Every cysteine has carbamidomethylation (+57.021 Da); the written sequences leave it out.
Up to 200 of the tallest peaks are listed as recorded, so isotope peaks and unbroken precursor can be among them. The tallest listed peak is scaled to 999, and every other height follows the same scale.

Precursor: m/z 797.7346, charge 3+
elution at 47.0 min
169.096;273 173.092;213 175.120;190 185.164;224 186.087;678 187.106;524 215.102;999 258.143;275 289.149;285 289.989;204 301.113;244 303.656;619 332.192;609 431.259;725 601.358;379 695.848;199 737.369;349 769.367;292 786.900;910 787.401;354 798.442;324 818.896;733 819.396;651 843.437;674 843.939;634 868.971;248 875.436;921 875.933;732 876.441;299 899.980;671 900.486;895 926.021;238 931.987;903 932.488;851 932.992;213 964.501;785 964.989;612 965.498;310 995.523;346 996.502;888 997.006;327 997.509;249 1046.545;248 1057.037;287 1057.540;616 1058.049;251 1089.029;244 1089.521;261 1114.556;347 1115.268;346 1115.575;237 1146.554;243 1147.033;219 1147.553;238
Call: VDGQELLVM(+15.99)REEDIM(+15.99)AVVNAK
Assignment confidence: 99%
Mods: oxidation on M9 and oxidation on M15 | Calculated monoisotopic mass: 2390.1821 Da | Error: -0.1 ppm | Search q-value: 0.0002 | Protein: Co-chaperonin GroES (groES, Q9ZFE1) | Measured neutral mass: 2390.182 Da | Order not shown by the fragments: G3-Q4, R10-M15, A16-V17, N19-K21
What each peak is: y3 332.19, y4 431.26, y6 601.36, y12++ 695.85, y13++ 769.37, y14++ 818.90, y15++ 875.44, y16++ 931.99, y17++ 996.50, y19++ 1089.03, y20++ 1146.55, b2 215.10, y14-CH4SO++ 786.90, y15-CH4SO++ 843.44, y16-CH4SO++ 899.98, y17-CH4SO++ 964.50, y19-CH4SO++ 1057.04, y20-CH4SO++ 1114.56, b7-H2O 737.37, a2 187.11, internal GQ 186.09, internal DGQ 301.11, y14-CH4SO++ isotope 787.40, y14++ isotope 819.40, y15-CH4SO++ isotope 843.94, y15++ isotope 875.93, y15++ 2nd isotope 876.44, y16-CH4SO++ isotope 900.49, y16++ isotope 932.49, y16++ 2nd isotope 932.99, y17++ isotope 997.01, y17++ 2nd isotope 997.51, y19-CH4SO++ isotope 1057.54, y19-CH4SO++ 2nd isotope 1058.05, y19++ isotope 1089.52

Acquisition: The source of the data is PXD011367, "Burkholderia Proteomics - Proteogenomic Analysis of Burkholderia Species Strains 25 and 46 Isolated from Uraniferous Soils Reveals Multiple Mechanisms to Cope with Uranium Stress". The sample analysed here came from Burkholderia sp. H5.7(2011). Conditions of this sample: strain: SRS-46; genome: SAMN08567954; material: cells; treatment: uranyl nitrate; dose: 1000 µM uranium; time: 1 day; medium: 4 M medium with 0.04% yeast extract. Protein cleavage by trypsin. The instrument was Q Exactive.